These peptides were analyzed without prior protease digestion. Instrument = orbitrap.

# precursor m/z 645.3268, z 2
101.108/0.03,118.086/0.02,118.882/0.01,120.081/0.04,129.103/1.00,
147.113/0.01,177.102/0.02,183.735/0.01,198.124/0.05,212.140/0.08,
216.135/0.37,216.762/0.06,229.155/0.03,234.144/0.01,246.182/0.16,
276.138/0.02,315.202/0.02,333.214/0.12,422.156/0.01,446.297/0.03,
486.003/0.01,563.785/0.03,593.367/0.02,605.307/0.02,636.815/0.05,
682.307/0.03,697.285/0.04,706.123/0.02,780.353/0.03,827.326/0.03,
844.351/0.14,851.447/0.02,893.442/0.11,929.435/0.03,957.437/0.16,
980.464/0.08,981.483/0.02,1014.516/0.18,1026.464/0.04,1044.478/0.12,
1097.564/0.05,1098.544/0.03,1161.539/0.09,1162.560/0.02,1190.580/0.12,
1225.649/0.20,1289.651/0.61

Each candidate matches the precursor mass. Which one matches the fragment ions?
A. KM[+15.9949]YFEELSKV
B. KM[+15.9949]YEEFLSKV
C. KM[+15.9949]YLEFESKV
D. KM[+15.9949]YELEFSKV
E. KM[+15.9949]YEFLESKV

Best fit: B
Series b and y, matched ions: 11 for A, 13 for B, 9 for C, 9 for D and 9 for E.

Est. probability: 99%
Annotated peaks:
y1	118.086
y2	246.182
y3	333.214
y4	446.297
y5	593.367
y7	851.447
y8	1014.516
y9	1161.539
b2	276.138
b5	697.285
b6	844.351
b7	957.437
b8	1044.478
y2-NH3	229.155
y3-H2O	315.202
b2-CH4SO	212.140
b6-CH4SO	780.353
b6-NH3	827.326
b7-CH4SO	893.442
b8-H2O	1026.464
a1	101.108
parent-NH3(2+)	636.815
parent	1289.651
int YEE	422.156
F immonium	120.081